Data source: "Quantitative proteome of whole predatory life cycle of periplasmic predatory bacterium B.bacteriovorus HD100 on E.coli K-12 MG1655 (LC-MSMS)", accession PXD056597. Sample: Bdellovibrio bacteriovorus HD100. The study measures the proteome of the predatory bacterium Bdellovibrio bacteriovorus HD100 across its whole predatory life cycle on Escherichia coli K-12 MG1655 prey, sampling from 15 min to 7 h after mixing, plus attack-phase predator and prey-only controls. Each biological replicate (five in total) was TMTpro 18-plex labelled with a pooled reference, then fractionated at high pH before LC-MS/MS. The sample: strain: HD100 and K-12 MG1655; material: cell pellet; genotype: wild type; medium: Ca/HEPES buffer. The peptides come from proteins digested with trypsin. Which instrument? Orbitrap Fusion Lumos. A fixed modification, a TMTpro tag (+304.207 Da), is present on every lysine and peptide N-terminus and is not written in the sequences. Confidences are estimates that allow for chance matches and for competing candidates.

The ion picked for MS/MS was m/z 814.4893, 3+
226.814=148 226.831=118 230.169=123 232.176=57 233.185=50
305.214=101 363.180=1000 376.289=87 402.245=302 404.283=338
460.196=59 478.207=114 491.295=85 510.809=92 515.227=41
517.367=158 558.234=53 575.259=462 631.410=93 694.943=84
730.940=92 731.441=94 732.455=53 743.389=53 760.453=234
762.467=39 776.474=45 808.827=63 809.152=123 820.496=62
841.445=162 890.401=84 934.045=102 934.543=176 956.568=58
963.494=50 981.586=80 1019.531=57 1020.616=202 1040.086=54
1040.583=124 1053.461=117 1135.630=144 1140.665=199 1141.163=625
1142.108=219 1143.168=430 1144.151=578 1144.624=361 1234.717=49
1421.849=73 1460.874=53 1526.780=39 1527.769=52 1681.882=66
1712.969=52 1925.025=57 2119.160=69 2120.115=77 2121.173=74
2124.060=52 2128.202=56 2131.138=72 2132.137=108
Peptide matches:
1) KEDLLVDKADLNR (90%)
Mods: only the fixed ones
Calculated mass: 2440.4471 Da
Intensity explained: 15%
From protein: Transcription termination factor Rho (rho, Q6MRL2)
Location: 528-540
Taxon: Bdellovibrio bacteriovorus
Observed mass: 2440.446 Da
Residues the ladder does not order: K1-D3, K8-D10, L11-R13
Ion assignments:
m/z 402.245: y3
m/z 1020.616: y6
m/z 1135.630: y7
m/z 305.214: cleaved tag
m/z 731.441: y10²⁺+i
m/z 730.940: y10²⁺
m/z 510.809: y6²⁺
m/z 491.295: b3²⁺
m/z 981.586: b3
m/z 1421.849: b7
m/z 1460.874: y10
m/z 1234.717: y8